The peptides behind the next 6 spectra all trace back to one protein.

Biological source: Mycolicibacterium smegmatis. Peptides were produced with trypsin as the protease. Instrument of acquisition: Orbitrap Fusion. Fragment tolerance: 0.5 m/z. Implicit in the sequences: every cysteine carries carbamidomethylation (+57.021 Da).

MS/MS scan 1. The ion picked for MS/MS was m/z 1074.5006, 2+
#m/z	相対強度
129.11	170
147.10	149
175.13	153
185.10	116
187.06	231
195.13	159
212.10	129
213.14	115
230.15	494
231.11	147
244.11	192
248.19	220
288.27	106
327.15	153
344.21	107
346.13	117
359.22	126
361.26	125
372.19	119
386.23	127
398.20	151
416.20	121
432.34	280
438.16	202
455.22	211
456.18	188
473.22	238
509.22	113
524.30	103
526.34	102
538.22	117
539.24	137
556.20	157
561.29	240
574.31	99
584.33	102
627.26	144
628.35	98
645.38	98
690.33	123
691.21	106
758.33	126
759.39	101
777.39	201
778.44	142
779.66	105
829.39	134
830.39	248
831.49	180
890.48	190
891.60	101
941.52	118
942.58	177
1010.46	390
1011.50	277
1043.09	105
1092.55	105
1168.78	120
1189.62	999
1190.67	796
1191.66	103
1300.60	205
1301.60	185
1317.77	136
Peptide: TQGGETAGEQPSDLSEEALTK
P(correct): 99%
Fragment ions: 129.11 [y1-H2O+], 147.10 [y1+], 212.10 [b2-H2O+], 230.15 [b2+], 248.19 [y2+], 327.15 [b4-NH3+], 344.21 [b4+], 361.26 [y3+], 432.34 [y4+], 455.22 [b5-H2O+], 473.22 [b5+], 556.20 [b6-H2O+], 561.29 [y5+], 574.31 [b6+], 627.26 [b7-H2O+], 645.38 [b7+], 690.33 [y6+], 777.39 [y7+], 890.48 [y8+], 891.60 [y8+ isotope], 1092.55 [y10+], 1189.62 [y11+], 1190.67 [y11+ isotope], 1300.60 [y12-NH3+], 1301.60 [y12-NH3+ isotope], 1317.77 [y12+]

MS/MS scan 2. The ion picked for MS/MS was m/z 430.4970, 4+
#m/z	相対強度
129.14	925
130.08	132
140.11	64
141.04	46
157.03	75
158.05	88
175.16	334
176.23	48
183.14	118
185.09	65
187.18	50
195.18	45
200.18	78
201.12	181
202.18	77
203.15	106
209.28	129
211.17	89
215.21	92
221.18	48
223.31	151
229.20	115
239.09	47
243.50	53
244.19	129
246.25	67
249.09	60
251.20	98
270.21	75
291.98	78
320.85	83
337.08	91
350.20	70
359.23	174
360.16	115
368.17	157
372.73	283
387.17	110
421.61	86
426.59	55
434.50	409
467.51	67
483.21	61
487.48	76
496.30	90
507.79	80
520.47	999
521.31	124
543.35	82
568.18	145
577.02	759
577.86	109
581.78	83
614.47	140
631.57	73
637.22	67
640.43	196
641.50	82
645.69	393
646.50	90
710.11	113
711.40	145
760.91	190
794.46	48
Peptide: AKTEHLGDRAPIALAR
P(correct): 99%
Fragment ions: 157.03 [y1-H2O+], 158.05 [y1-NH3+], 175.16 [y1+], 183.14 [b2-NH3+], 200.18 [b2+], 229.20 [y2-NH3+], 246.25 [y2+], 320.85 [y6++], 337.08 [b9+++], 359.23 [y3+], 434.50 [y8++], 520.47 [y10++], 543.35 [y5+], 577.02 [y11++], 640.43 [y6+], 641.50 [y6+ isotope], 645.69 [y12++ or b12++], 710.11 [y13++], 711.40 [y7+], 760.91 [y14++]

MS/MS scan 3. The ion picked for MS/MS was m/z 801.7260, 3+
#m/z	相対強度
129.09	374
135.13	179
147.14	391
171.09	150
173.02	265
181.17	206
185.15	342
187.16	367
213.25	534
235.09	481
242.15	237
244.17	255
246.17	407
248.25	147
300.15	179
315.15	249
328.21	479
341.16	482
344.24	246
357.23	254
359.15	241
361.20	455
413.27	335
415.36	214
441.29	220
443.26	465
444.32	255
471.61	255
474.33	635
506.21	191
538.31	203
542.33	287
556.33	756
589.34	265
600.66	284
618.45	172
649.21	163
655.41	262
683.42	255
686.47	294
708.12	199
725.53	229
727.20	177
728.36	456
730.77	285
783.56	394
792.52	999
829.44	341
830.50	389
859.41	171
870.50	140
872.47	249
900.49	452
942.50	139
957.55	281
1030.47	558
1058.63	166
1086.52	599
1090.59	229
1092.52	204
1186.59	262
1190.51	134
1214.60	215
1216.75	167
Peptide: VRTQGGETAGEQPSDLSEEALTK
P(correct): 99%
Fragment ions: 147.14 [y1+], 181.17 [y3++], 248.25 [y2+], 300.15 [b6++], 344.24 [y3-NH3+], 357.23 [b3+], 361.20 [y3+], 415.36 [b8++ or y4-NH3+], 542.33 [b5+], 728.36 [b7+], 829.44 [b8+], 872.47 [y8-H2O+ or a9+], 900.49 [b9+], 957.55 [b10+], 1086.52 [b11+], 1092.52 [y10+], 1214.60 [b12+]

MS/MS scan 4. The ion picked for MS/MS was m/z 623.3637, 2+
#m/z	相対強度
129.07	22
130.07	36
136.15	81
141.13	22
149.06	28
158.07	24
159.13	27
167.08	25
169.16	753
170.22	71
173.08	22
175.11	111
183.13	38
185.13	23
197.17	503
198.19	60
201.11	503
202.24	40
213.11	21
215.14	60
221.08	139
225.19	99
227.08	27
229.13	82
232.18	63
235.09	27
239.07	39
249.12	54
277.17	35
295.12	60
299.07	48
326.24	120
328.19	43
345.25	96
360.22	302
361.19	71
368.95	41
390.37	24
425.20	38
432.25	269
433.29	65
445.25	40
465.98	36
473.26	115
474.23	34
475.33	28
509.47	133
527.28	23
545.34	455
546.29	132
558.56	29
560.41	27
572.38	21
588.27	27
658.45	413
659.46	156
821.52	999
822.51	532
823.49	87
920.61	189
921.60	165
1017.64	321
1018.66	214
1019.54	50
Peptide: DLPVYIISIGR
P(correct): 99%
Fragment ions: 136.15 [imm(Y)], 158.07 [y1-NH3+], 175.11 [y1+], 201.11 [a2+], 215.14 [y2-NH3+], 229.13 [b2+], 232.18 [y2+], 326.24 [b3+], 328.19 [y3-NH3+], 345.25 [y3+], 425.20 [b4+], 432.25 [y4+], 433.29 [y4+ isotope], 509.47 [y9++], 527.28 [y5-H2O+], 545.34 [y5+], 546.29 [y5+ isotope], 588.27 [b5+], 658.45 [y6+], 659.46 [y6+ isotope], 821.52 [y7+], 822.51 [y7+ isotope], 920.61 [y8+], 1017.64 [y9+], 1018.66 [y9+ isotope]

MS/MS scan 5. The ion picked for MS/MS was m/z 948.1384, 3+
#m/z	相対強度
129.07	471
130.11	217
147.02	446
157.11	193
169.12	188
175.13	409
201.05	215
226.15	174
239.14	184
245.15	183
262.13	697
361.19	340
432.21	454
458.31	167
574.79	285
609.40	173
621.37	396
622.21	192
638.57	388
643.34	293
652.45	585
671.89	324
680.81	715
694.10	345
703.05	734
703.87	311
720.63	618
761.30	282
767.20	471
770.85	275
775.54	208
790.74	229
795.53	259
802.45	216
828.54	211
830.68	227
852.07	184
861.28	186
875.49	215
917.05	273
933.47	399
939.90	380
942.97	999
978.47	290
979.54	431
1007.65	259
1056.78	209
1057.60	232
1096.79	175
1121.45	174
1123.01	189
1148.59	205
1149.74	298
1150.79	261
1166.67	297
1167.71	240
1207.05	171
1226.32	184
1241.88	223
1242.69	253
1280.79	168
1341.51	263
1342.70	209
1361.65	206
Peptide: TFRTDELDSTHTPVFHQVEGLAVDK
P(correct): 99%
Fragment ions: 129.07 [y1-H2O+], 147.02 [y1+], 245.15 [y2-NH3+], 262.13 [y2+], 361.19 [y3+], 432.21 [y4+], 621.37 [b5+], 622.21 [b5+ isotope], 652.45 [b11++], 703.05 [b12++], 770.85 [y14++], 861.28 [b23+++], 933.47 [y17++], 942.97 [b16++], 978.47 [b8+], 1056.78 [b18++], 1121.45 [b19++], 1148.59 [b10-H2O+], 1149.74 [b20++], 1166.67 [b10+], 1167.71 [b10+ isotope], 1241.88 [b22++], 1242.69 [y11+]

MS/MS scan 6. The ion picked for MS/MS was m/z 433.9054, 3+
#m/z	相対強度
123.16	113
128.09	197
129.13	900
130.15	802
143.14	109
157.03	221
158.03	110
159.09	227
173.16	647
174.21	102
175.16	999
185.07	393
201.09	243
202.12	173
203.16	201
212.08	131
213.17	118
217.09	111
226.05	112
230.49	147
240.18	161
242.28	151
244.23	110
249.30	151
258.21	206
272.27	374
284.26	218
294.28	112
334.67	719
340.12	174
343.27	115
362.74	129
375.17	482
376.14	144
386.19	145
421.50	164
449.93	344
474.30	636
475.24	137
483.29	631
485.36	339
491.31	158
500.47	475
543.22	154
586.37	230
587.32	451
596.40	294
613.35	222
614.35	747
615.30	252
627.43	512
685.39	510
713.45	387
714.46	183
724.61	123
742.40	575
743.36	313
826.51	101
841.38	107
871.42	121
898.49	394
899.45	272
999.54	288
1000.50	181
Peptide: AERDAAVLVAER
P(correct): 99%
Fragment ions: 173.16 [a2+], 175.16 [y1+], 201.09 [b2+], 272.27 [b5++], 294.28 [y5++], 375.17 [y3+], 376.14 [y3+ isotope], 474.30 [y4+], 475.24 [y4+ isotope], 543.22 [b5+], 587.32 [y5+], 614.35 [b6+], 615.30 [b6+ isotope], 713.45 [b7+], 714.46 [b7+ isotope], 826.51 [b8+]

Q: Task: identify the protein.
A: Phenylalanine--tRNA ligase alpha subunit (pheS, I7FN65).

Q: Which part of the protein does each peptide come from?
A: VRTQGGETAGEQPSDLSEEALTK (2-24), TQGGETAGEQPSDLSEEALTK (4-24), AKTEHLGDRAPIALAR (45-60), AERDAAVLVAER (98-109), DLPVYIISIGR (203-213), TFRTDELDSTHTPVFHQVEGLAVDK (214-238).

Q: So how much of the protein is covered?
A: Of 356 residues, they cover 87 (24%).